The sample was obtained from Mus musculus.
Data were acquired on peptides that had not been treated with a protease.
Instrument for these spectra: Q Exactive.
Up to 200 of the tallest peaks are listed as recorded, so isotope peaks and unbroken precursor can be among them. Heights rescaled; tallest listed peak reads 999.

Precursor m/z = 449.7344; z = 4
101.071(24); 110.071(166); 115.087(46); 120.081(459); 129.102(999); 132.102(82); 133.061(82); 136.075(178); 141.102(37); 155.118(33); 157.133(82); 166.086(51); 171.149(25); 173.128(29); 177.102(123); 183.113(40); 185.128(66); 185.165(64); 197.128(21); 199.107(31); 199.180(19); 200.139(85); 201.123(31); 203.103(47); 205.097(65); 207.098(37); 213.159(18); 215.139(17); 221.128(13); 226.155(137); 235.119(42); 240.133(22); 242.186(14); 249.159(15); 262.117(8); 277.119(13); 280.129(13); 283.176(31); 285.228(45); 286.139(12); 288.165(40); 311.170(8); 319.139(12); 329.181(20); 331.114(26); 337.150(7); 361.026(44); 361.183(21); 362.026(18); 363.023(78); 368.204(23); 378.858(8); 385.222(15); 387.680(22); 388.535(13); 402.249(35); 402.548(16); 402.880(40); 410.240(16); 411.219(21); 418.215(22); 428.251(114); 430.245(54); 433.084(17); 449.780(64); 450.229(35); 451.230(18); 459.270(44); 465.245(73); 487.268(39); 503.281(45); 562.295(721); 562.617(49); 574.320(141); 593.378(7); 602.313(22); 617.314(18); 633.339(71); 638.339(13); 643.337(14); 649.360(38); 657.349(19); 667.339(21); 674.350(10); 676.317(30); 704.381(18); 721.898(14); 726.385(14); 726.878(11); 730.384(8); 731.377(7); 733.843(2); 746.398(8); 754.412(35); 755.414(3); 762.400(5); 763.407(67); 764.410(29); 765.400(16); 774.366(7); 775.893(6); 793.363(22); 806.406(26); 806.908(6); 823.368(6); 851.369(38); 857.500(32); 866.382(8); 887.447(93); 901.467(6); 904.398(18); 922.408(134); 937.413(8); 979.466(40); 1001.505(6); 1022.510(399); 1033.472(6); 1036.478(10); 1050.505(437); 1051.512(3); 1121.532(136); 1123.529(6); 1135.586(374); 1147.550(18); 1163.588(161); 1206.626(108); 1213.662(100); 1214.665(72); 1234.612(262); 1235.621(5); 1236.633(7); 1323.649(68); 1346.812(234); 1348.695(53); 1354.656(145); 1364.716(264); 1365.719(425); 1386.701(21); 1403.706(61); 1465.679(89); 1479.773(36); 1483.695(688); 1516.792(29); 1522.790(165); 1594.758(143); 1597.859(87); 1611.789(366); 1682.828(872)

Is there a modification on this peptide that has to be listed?
Yes; carbamidomethylation on C5.

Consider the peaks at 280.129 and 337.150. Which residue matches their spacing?
Here the gap is 57.021, a match for glycine (G) with its residue mass of 57.021.

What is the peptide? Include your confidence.
IAKEC(cam)ERYLAPKGFGG (prob. 99%)

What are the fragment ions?
imm. F at 120.081, y2 at 133.061, imm. Y at 136.075, a2 at 157.133, GF-CO internal at 177.102, b2 at 185.128, AK internal at 200.139, GF internal at 205.097, PK internal at 226.155, y3-H2O at 262.117, y3 at 280.129, PKG internal at 283.176, a3 at 285.228, AKE-H2O internal at 311.170, y4-H2O at 319.139, AKE internal at 329.181, y4 at 337.150, b9(3+) at 388.535, PKGF internal at 430.245, y5 at 465.245, b12(3+) at 487.268, y6 at 562.295, y7 at 633.339, b12(2+) at 730.384, y13-NH3(2+) at 733.843, y14(2+) at 806.406, y14(2+) M+1 at 806.908, b7 at 887.447, a8 at 1022.510, b8-NH3 at 1033.472, b8 at 1050.505, b8 M+1 at 1051.512, a9 at 1135.586, b9 at 1163.588, a10 at 1206.626, b10 at 1234.612, b10 M+1 at 1235.621, b10 M+2 at 1236.633, y12 at 1354.656, y13-H2O at 1465.679, y13 at 1483.695, b13 at 1516.792, y14-NH3 at 1594.758, y14 at 1611.789, y15 at 1682.828